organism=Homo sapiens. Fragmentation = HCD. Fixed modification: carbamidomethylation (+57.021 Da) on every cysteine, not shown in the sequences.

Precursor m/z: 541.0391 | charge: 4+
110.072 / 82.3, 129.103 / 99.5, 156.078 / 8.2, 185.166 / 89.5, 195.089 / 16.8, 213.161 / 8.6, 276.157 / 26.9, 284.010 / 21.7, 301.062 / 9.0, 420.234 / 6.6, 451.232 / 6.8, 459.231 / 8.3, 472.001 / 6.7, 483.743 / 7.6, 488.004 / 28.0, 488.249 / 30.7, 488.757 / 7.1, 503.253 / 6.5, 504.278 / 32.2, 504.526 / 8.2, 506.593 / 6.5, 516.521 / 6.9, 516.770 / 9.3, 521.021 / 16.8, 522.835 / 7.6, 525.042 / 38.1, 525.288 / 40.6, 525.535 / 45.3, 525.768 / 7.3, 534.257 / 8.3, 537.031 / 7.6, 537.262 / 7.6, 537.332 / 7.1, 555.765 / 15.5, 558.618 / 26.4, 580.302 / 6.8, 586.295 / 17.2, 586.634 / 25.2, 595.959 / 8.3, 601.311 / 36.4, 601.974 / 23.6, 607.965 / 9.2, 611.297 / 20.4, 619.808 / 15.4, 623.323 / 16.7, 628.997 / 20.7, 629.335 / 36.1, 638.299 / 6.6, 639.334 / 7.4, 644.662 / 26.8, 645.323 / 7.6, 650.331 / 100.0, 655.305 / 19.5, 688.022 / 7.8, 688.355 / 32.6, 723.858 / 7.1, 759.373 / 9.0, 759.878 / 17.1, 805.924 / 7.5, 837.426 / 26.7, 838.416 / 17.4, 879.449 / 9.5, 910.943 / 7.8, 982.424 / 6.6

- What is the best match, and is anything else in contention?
  VIKM(ox)GVAAHKKSHEESHKE
Reliability: very high, 99%

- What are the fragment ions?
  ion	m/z
immonium H	110.072
a2+	185.166
b2+	213.161
y2+	276.157
y11+++	459.231
y13+++	506.593
precursor-CH4SO++++	525.042
precursor-CH4SO++++ iso1	525.288
precursor-CH4SO++++ iso2	525.535
y9++	555.765
y15+++	558.618
y10-NH3++	611.297
y10++	619.808
b17+++	629.335
y17+++	650.331
y18+++	688.022
y12++	723.858
y13++	759.373
y15++	837.426
y16++	910.943
y8+	982.424

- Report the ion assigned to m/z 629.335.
  The ion b17+++ gives the peak at m/z 629.335; it corresponds to the first 17 residues (VIKMGVAAHKKSHEESH), charge 3+.

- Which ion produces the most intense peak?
  m/z 650.331 corresponds to y17+++, i.e. the last 17 residues (KMGVAAHKKSHEESHKE), charge 3+.